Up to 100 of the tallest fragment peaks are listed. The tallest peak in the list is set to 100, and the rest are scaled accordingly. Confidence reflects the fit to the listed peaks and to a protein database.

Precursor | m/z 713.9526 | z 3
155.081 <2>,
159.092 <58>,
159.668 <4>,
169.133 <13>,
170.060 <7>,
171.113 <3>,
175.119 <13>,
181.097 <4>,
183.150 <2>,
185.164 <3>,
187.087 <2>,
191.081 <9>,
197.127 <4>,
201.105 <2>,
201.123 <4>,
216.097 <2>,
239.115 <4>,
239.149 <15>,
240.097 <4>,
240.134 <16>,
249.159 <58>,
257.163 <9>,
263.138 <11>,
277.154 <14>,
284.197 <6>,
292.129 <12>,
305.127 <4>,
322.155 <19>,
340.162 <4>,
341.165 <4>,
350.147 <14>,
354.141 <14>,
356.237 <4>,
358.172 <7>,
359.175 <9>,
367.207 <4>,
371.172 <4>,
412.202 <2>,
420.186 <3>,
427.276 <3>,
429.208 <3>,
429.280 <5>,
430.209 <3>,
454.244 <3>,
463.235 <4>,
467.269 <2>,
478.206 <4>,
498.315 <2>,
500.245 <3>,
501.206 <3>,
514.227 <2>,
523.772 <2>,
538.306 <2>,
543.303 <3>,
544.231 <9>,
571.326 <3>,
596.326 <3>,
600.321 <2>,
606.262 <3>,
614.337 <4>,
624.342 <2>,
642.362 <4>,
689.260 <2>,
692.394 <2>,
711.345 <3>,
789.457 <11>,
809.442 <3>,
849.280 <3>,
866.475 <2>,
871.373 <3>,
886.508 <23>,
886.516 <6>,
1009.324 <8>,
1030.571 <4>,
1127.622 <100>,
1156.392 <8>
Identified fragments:
175.119: y1
689.260: y5
849.280: y6
1009.324: y7
1156.392: y8
354.141: b3
501.206: b4
711.345: b6
871.373: b7
Peptide call: DTHFPIC(+57.02)IFC(+57.02)C(+57.02)GC(+57.02)C(+57.02)HR (high)
Elemental formula: C88H130N28O25S5
Theoretical neutral mass: 2138.8365 Da
Precursor error: -0.3 ppm
Protein's organism: Homo sapiens
Precursor neutral mass: 2138.836 Da
Order not fixed by the main ion series: D1-H3, P5-I6, G12-H15

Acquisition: The sample was taken from Homo sapiens. Conditions of this sample: material: cerebrospinal fluid. Proteins were subjected to digestion with trypsin. Measurements were performed with Q Exactive as the instrument. Fragments with a clear isotope pattern were recalculated as singly charged ions.